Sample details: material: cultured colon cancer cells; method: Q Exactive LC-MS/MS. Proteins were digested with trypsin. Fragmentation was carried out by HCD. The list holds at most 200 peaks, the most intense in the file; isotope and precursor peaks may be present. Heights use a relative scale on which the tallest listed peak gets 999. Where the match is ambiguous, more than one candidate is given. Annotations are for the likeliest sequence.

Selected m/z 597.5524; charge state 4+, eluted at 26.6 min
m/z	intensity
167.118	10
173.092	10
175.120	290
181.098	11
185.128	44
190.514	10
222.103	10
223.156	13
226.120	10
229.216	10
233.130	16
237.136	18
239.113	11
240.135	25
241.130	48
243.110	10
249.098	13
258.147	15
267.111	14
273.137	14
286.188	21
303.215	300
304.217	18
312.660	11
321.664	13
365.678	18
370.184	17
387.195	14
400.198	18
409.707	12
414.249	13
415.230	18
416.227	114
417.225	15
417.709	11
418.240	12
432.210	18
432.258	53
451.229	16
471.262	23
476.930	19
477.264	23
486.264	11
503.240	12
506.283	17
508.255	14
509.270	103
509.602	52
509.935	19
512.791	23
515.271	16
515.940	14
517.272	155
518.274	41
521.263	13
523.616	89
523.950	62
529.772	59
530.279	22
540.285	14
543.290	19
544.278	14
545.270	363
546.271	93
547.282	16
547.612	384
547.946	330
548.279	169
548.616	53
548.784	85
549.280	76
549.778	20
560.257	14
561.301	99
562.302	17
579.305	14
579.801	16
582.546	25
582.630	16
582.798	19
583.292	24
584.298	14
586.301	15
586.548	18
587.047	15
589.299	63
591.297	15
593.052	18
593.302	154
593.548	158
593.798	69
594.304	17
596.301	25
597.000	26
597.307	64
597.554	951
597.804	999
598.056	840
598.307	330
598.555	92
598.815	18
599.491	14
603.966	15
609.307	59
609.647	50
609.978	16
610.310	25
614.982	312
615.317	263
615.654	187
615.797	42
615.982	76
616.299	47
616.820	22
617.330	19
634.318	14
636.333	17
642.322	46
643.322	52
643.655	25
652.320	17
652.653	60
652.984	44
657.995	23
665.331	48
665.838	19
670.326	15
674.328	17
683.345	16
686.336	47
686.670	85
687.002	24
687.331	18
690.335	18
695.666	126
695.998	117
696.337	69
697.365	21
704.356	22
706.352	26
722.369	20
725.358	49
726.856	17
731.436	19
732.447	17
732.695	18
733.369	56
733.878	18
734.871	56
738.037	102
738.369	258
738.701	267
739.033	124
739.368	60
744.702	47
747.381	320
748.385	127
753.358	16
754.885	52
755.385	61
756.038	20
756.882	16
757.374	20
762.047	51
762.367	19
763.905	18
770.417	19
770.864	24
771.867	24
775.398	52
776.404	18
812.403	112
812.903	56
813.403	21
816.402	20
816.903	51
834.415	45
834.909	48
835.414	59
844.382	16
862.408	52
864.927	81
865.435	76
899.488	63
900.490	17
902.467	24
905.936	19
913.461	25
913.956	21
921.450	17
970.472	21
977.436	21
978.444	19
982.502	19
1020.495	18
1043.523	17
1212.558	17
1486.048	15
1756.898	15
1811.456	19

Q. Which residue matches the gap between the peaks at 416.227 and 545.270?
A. The observed gap, 129.043, agrees with the residue mass of glutamate (E), 129.043.

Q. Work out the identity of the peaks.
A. y(1)+ at 175.12, y(2)+ at 303.22, y(3)+ at 432.26, y(4)+ at 561.30, y(5)+ at 747.38, y(6)+ at 862.41, y(7)+ at 977.44, y(9)++ at 615.80, y(10)++ at 665.33, y(13)+++ at 582.63, y(14)+++ at 614.98, y(15)+++ at 658.00, b(4)+ at 416.23, b(5)+ at 545.27, b(5)++ at 273.14, b(6)+ at 642.32, b(6)++ at 321.66, b(9)++ at 529.77, b(10)++ at 579.31, b(13)+++ at 509.27, b(14)+++ at 547.61, b(16)+++ at 652.65, b(17)+++ at 695.67, b(18)+++ at 738.37, y(2)-NH3+ at 286.19, y(3)-H2O+ at 414.25, y(3)-NH3+ at 415.23, y(4)-H2O+ at 543.29, y(4)-NH3+ at 544.28, y(5)-NH3++ at 365.68, y(11)-NH3++ at 734.87, y(12)-NH3++ at 816.40, y(13)-NH3++ at 864.93, y(14)-NH3++ at 913.46, b(6)-H2O++ at 312.66, b(9)-NH3++ at 521.26, b(13)-NH3++ at 754.89, b(14)-NH3++ at 812.40, a(5)+ at 517.27, parent-H2O++++ at 593.05, parent-NH3++++ at 593.30, parent++++ at 597.55, int(AT) at 173.09, int(EK-H2O) at 240.14, int(EK) at 258.15, int(PYR) at 417.23, y(2)+ isotope at 304.22, b(13)+++ isotope at 509.60, b(13)+++ 2nd isotope at 509.94, a(5)+ isotope at 518.27, b(5)+ isotope at 546.27, b(14)+++ isotope at 547.95, b(14)+++ 2nd isotope at 548.28, b(14)+++ 3rd isotope at 548.62, y(4)+ isotope at 562.30, b(10)++ isotope at 579.80, parent-NH3++++ isotope at 593.55, parent-NH3++++ 2nd isotope at 593.80, parent++++ isotope at 597.80, parent++++ 2nd isotope at 598.06, parent++++ 3rd isotope at 598.31, y(14)+++ isotope at 615.32, y(14)+++ 2nd isotope at 615.65, y(14)+++ 3rd isotope at 615.98, y(9)++ isotope at 616.30, b(16)+++ isotope at 652.98, y(10)++ isotope at 665.84, b(17)+++ isotope at 696.00, b(17)+++ 2nd isotope at 696.34, b(18)+++ isotope at 738.70, b(18)+++ 2nd isotope at 739.03, b(18)+++ 3rd isotope at 739.37, y(5)+ isotope at 748.39, b(13)-NH3++ isotope at 755.39, b(14)-NH3++ isotope at 812.90, b(14)-NH3++ 2nd isotope at 813.40, y(13)-NH3++ isotope at 865.44, y(14)-NH3++ isotope at 913.96, y(7)+ isotope at 978.44

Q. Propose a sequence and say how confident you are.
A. SATREPPYRVPRDDWEEKR (99%)

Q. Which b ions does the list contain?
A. b4, b5, b6, b9, b10, b13, b14, b16, b17 and b18.

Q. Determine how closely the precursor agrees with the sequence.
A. Compared with the calculated m/z (597.5517), the error amounts to +1.1 ppm.

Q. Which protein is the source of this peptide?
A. Matrin-3 (MATR3, P43243), residues 164 to 182.

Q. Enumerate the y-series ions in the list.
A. y1, y2, y3, y4, y5, y6, y7, y9, y10, y13, y14 and y15.